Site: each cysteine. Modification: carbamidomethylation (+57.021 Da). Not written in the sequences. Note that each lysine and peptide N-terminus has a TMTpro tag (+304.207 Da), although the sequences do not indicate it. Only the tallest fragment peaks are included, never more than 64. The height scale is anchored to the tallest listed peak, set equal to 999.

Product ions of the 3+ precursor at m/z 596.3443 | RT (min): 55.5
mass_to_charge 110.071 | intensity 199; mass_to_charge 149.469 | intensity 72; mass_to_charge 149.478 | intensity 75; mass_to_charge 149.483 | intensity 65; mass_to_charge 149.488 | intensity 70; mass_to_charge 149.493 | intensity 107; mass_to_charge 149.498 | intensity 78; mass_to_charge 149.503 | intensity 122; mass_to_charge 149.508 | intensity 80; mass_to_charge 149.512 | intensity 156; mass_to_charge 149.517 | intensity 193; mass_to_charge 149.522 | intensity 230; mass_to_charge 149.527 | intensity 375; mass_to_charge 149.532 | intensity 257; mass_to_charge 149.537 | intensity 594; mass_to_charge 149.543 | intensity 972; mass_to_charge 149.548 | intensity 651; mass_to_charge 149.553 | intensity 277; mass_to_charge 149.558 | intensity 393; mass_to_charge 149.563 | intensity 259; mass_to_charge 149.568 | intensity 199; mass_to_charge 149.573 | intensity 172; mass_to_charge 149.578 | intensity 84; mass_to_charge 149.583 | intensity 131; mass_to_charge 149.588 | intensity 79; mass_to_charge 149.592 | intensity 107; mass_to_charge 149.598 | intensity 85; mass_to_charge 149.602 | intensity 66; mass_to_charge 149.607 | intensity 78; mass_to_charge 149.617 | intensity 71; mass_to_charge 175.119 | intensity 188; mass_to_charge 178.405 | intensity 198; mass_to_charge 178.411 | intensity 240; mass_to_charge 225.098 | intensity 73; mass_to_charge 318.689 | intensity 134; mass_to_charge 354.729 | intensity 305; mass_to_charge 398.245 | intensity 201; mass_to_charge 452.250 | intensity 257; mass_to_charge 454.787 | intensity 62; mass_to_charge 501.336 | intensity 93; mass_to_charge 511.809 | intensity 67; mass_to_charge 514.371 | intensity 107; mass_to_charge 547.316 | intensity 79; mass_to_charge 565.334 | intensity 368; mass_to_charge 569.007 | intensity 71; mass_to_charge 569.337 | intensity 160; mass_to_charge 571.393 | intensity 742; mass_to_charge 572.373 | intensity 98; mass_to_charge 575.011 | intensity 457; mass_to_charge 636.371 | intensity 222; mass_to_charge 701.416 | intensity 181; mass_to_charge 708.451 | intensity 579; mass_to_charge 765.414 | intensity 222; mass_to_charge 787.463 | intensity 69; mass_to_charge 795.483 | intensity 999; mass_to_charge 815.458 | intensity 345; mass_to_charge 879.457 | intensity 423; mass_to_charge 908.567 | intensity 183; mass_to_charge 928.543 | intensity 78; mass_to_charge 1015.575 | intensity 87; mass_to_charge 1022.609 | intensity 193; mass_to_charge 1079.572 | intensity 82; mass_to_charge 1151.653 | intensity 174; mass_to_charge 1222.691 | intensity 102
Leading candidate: M(ox)LAENISHGLLLR (prob. 0.99)
PTMs: oxidation on M1
Monoisotopic mass: 1786.0096 Da
Precursor error: +0.8 ppm
Explained intensity: 50%
Backbone bonds with an ion: 10 of 12
Termini: one end was not made by the enzyme
Residues whose order the peaks leave open: none
Ion assignments:
Imm-H: 110.071
y1: 175.119
int(SH): 225.098
y6++: 354.729
y7++: 398.245
b1: 452.250
y8++: 454.787
b2-CH4SO: 501.336
y9++: 511.809
y4: 514.371
b2: 565.334
y5: 571.393
b3-CH4SO: 572.373
prec-CH4SO+++: 575.011
b3: 636.371
b4-CH4SO: 701.416
y6: 708.451
b4: 765.414
y7: 795.483
b5-CH4SO: 815.458
b5: 879.457
y8: 908.567
b6-CH4SO: 928.543
b7-CH4SO: 1015.575
y9: 1022.609
b7: 1079.572
y10: 1151.653
y11: 1222.691

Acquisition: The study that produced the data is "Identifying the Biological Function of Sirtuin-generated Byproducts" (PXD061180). In terms of species, the sample is from Homo sapiens. Conditions of this sample: strain: HCT116; material: cell lysate; extract: soluble fraction after 48-58 °C heat gradient; multiplexed treatments: water control, O-acetyl-ADP-ribose, ADP-ribose, nicotinamide, NAD, AMP (1 mM each). Protease: trypsin. MS instrument: Orbitrap Fusion Lumos | fragmentation: HCD.